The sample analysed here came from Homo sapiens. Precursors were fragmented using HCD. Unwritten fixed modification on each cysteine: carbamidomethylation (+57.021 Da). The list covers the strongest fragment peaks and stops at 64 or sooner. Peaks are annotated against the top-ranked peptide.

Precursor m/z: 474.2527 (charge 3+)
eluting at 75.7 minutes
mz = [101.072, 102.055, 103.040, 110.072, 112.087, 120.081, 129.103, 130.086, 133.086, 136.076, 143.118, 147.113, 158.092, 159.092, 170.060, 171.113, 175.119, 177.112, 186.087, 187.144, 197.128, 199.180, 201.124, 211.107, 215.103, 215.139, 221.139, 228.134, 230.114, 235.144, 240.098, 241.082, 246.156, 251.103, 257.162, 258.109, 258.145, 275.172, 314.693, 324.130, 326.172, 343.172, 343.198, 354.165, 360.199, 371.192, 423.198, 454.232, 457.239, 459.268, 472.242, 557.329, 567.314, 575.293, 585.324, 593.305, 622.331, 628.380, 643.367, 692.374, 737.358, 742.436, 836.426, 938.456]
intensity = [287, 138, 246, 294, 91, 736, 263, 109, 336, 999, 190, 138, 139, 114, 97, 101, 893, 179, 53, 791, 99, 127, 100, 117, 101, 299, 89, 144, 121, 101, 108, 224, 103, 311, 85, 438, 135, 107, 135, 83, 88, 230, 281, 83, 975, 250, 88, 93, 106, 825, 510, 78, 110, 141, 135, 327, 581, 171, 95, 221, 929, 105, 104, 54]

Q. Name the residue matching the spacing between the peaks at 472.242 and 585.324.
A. Peak-to-peak difference 113.082; matches leucine or isoleucine (L/I), residue mass 113.084.

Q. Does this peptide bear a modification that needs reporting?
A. No, there is none to report.

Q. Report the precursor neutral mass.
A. The value is 1419.736 Da, the product of (m/z − 1.00728) and 3.

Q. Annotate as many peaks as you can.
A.
175.119 → y1
246.156 → y2
360.199 → y3
459.268 → y4
622.331 → y5
737.358 → y6
836.426 → y7
215.139 → b2
343.198 → b3
472.242 → b4
585.324 → b5
158.092 → y1-NH3
343.172 → y3-NH3
197.128 → b2-H2O
326.172 → b3-NH3
454.232 → b4-H2O
567.314 → b5-H2O
187.144 → a2
557.329 → a5
186.087 → internal NA
215.103 → internal VD
230.114 → internal QE-CO
240.098 → internal QE-H2O
258.109 → internal QE
371.192 → internal IQE
101.072 → imm(Q)
102.055 → imm(E)
112.087 → imm(R-NH3)
136.076 → imm(Y)

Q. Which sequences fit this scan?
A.
- TIQELVDYVNAR | 0.99

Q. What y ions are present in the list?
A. y1, y2, y3, y4, y5, y6 and y7.

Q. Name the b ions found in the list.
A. b2, b3, b4 and b5.